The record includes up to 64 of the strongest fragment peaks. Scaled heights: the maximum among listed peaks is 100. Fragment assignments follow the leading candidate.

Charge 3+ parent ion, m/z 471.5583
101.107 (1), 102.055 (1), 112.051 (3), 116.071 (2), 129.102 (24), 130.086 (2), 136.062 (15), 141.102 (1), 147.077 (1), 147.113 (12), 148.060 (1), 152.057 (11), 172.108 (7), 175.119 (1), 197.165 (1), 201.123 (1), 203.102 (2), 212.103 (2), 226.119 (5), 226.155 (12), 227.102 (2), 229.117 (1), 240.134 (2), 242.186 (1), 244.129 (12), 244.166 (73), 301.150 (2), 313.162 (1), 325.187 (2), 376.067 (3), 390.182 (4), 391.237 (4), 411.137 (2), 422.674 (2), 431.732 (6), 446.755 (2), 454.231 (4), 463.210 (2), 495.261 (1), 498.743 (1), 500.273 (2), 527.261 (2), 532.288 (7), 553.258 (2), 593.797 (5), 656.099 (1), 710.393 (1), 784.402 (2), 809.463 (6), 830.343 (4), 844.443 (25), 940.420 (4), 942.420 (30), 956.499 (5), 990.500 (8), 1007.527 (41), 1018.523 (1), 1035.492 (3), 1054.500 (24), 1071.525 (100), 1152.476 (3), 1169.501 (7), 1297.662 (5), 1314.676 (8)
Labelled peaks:
| m/z | ion |
|---|---|
| 147.11 | y1 +K |
| 244.17 | y2 +P |
| 242.19 | b2 +KI |
| 1169.50 | b9 |
| 129.10 | y1-H2O |
| 130.09 | y1-NH3 |
| 226.16 | y2-H2O |
| 593.80 | y10-H3PO4++ |
| 710.39 | b6-H3PO4 |
| 809.46 | b7-H3PO4 |
| 956.50 | b8-H3PO4 |
| 1071.53 | b9-H3PO4 |
| 1152.48 | b9-NH3 |
| 101.11 | a1 |
| 201.12 | internal EV-CO |
| 229.12 | internal EV |
| 102.06 | E immonium |
Top candidate: KIS[Phospho]RNEVM[Oxidation]DPK, confident
Mods: phosphorylation on S3 and oxidation on M8
Formula: C55H98N17O22PS
Precursor error: +0.0 ppm
Intensity explained: 49%
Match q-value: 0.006
Measured neutral mass: 1411.653 Da

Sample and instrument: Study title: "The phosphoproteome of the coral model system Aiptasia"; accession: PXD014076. The material is from Exaiptasia diaphana. Peptides were produced with trypsin as the protease. The peak lists were processed by MaxQuant, which moves fragments of known charge to their 1+ m/z.